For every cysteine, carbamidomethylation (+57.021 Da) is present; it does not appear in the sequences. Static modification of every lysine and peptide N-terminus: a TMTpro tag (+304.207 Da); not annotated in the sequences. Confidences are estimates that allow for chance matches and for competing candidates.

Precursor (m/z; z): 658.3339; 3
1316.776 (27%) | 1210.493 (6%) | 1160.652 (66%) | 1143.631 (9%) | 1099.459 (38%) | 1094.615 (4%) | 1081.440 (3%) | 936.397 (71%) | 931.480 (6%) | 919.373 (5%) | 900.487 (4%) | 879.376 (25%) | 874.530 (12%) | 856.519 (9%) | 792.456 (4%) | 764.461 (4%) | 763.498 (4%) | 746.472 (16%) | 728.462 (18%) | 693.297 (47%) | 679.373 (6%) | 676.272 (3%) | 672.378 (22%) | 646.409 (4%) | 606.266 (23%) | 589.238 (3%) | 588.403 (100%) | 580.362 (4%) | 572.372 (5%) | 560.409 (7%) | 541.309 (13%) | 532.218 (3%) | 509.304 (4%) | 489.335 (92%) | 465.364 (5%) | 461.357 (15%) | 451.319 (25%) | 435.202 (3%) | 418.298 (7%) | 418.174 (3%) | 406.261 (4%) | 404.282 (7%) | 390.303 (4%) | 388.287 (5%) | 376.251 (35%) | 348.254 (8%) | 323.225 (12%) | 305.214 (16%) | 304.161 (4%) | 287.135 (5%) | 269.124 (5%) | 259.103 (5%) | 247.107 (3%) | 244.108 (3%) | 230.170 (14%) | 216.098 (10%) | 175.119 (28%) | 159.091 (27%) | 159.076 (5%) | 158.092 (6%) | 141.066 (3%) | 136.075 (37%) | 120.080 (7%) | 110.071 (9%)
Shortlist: {"ALVASQYGWSGNMER": 0.99}
Chemical formula: C80[13C]7H134N22[15N]2O26S
Monoisotopic mass: 1971.9797 Da
Error: +0.1 ppm
Protein match: Endoplasmin (Hsp90b1, P08113)
Species: Mus musculus
Order not shown by the fragments: A4-S5, G11-N12
Marked peaks:
1316.776 (27%) [?] | 1210.493 (6%) [y10-NH3] | 1160.652 (66%) [?] | 1143.631 (9%) [?] | 1099.459 (38%) [y9] | 1094.615 (4%) [b8] | 1081.440 (3%) [?] | 936.397 (71%) [y8] | 931.480 (6%) [?] | 919.373 (5%) [y8-NH3] | 900.487 (4%) [?] | 879.376 (25%) [y7] | 874.530 (12%) [b6] | 856.519 (9%) [b6-H2O] | 792.456 (4%) [?] | 764.461 (4%) [?] | 763.498 (4%) [?] | 746.472 (16%) [b5] | 728.462 (18%) [b5-H2O] | 693.297 (47%) [y6] | 679.373 (6%) [?] | 676.272 (3%) [y6-NH3] | 672.378 (22%) [?] | 646.409 (4%) [?] | 606.266 (23%) [y5] | 589.238 (3%) [y5-NH3] | 588.403 (100%) [b3] | 580.362 (4%) [?] | 572.372 (5%) [?] | 560.409 (7%) [a3] | 541.309 (13%) [?] | 532.218 (3%) [y4-NH3] | 509.304 (4%) [?] | 489.335 (92%) [b2] | 465.364 (5%) [?] | 461.357 (15%) [?] | 451.319 (25%) [?] | 435.202 (3%) [y3] | 418.298 (7%) [?] | 418.174 (3%) [y3-NH3] | 406.261 (4%) [?] | 404.282 (7%) [?] | 390.303 (4%) [?] | 388.287 (5%) [?] | 376.251 (35%) [b1] | 348.254 (8%) [a1] | 323.225 (12%) [?] | 305.214 (16%) [tag ion] | 304.161 (4%) [y2] | 287.135 (5%) [y2-NH3] | 269.124 (5%) [?] | 259.103 (5%) [int. SGN] | 247.107 (3%) [?] | 244.108 (3%) [int. GW] | 230.170 (14%) [?] | 216.098 (10%) [int. SQ] | 175.119 (28%) [y1] | 159.091 (27%) [Imm-W] | 159.076 (5%) [int. AS] | 158.092 (6%) [y1-NH3] | 141.066 (3%) [int. AS-H2O] | 136.075 (37%) [Imm-Y] | 120.080 (7%) [?] | 110.071 (9%) [?]

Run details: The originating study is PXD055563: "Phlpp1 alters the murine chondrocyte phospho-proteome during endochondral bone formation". Species: Mus musculus. Sample conditions: material: chondrocytes; extract: total protein (unenriched); fraction: 10. Peptides were generated by digestion with trypsin. The experiment used Orbitrap Fusion Lumos as its mass spectrometer.